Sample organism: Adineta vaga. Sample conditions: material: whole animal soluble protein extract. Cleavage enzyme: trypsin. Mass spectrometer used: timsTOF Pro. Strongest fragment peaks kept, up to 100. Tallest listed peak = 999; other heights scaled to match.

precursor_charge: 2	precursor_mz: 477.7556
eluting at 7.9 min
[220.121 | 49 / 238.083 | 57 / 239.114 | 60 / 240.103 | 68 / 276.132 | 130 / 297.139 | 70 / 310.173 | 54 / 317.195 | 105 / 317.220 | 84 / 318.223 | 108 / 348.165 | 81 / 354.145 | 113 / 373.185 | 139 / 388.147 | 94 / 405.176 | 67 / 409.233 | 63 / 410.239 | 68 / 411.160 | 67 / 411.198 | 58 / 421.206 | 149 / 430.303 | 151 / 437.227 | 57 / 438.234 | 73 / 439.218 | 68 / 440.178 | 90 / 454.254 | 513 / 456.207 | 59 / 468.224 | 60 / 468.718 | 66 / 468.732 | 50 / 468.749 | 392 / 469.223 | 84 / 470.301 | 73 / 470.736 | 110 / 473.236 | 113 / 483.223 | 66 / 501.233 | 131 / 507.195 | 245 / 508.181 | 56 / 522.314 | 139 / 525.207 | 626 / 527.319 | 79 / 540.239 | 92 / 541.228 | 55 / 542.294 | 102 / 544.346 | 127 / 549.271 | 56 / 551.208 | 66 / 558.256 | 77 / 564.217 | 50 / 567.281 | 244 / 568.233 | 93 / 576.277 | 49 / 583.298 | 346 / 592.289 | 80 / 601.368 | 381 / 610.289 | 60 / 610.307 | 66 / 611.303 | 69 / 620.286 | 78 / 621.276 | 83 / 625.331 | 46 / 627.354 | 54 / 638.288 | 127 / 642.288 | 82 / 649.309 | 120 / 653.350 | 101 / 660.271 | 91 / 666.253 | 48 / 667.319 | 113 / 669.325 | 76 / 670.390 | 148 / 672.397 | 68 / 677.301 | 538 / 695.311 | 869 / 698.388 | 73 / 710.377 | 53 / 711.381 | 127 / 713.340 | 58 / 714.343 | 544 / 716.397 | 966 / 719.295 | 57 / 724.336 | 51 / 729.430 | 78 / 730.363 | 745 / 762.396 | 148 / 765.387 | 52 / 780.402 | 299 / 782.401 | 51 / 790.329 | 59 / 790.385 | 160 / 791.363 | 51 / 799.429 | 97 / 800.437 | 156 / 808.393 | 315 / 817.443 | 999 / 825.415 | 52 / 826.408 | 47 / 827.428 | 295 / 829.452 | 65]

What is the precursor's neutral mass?
Applying (m/z − 1.00728) × 2 yields 953.497 Da.

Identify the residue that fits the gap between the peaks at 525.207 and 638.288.
Observed difference: 113.081. Matching residue: leucine or isoleucine (L/I). Residue mass: 113.084.

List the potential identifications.
HTN(+0.98)GNLGLK
Confidence: 99%

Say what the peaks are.
317.220: y_3; 430.303: y_4; 544.346: y_5; 601.368: y_6; 716.397: y_7; 817.443: y_8; 239.114: b_2; 354.145: b_3; 411.160: b_4; 525.207: b_5; 638.288: b_6; 695.311: b_7; 808.393: b_8; 527.319: y_5-NH3; 799.429: y_8-H2O; 507.195: b_5-H2O; 508.181: b_5-NH3; 620.286: b_6-H2O; 677.301: b_7-H2O; 790.385: b_8-H2O; 791.363: b_8-NH3; 667.319: a_7; 780.402: a_8; 468.749: precursor-H2O++; 388.147: int(TN(+0.98)GN)

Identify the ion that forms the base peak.
Identity of m/z 817.443: y_8 - the last 8 residues (TNGNLGLK), charge 1+.

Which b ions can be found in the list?
b2, b3, b4, b5, b6, b7 and b8.